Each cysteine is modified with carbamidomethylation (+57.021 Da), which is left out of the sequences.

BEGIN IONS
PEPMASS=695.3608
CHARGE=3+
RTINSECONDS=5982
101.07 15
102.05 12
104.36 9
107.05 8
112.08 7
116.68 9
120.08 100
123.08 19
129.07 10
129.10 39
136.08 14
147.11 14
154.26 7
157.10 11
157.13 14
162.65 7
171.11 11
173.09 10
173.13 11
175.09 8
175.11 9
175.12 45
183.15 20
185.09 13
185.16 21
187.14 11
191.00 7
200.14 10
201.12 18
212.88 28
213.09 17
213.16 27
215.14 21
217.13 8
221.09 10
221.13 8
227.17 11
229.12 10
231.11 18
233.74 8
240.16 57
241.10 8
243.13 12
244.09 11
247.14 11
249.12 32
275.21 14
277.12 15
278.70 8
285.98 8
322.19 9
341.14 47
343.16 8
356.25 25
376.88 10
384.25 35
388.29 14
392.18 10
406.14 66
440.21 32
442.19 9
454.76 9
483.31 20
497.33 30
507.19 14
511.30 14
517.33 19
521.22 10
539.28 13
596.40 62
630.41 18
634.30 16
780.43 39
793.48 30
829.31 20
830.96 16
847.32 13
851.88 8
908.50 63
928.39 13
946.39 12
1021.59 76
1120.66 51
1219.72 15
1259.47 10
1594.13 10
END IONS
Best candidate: EFM[Oxidation]TPDQVVIDYLELKK
Match probability: 99%
PTMs: oxidation on M3 | Monoisotopic mass: 2083.0547 Da | Precursor mass error: +2.8 ppm | Explained intensity: 50% | Measured neutral mass: 2083.061 Da | Residues whose order the peaks leave open: E1-F2, P5-Q7
Fragment annotation: 120.08 immonium F, 1021.59 y(8), 406.14 b(3)-H2O, 908.50 y(7), 1120.66 y(9), 341.14 int PDQ, 780.43 y(13)++, 129.10 y(1)-H2O, 249.12 a(2), 440.21 int PDQV, 793.48 y(6), 517.33 y(4), 630.41 y(5), 830.96 y(14)++, 277.12 b(2), 1219.72 y(10), 101.07 immonium Q, 136.08 immonium Y, 507.19 b(4)-H2O, 511.30 y(8)++, 388.29 y(3), 147.11 y(1), 275.21 y(2), 539.28 int PDQVV, 847.32 b(7)-H2O, 946.39 b(8)-H2O, 102.05 a(1), 521.22 int DYLE, 392.18 int IDY, 454.76 y(7)++, 442.19 int TPDQ, 343.16 int DQV

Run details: The enzyme used for digestion was trypsin. Measurements were performed with Q Exactive HF as the instrument.